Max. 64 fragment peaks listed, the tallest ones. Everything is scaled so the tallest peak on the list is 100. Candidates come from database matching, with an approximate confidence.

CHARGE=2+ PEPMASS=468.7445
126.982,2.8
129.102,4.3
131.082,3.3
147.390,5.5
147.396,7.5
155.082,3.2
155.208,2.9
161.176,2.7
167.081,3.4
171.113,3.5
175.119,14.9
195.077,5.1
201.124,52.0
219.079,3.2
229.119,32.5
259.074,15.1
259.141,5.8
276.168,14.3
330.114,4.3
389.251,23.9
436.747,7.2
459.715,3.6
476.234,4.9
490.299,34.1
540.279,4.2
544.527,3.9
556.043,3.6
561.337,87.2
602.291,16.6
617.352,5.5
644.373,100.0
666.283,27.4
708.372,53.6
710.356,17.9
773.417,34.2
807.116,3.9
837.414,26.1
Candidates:
1. VEM(ox)ATLTR (99%)
PTMs: oxidation on M3
Measured neutral mass: 935.474 Da
Order not fixed by the main ion series: none
Assignments:
175.119: y1
201.124: a2
219.079: int M(ox)A
229.119: b2
259.141: y2-NH3
276.168: y2
389.251: y3
436.747: precursor-CH4SO²⁺
490.299: y4
561.337: y5
644.373: y6-CH4SO
708.372: y6
773.417: y7-CH4SO
837.414: y7

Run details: Organisms in this study: Spodoptera frugiperda and Trichoplusia ni. The digestion used trypsin. Fragments with a clear isotope pattern were recalculated as singly charged ions.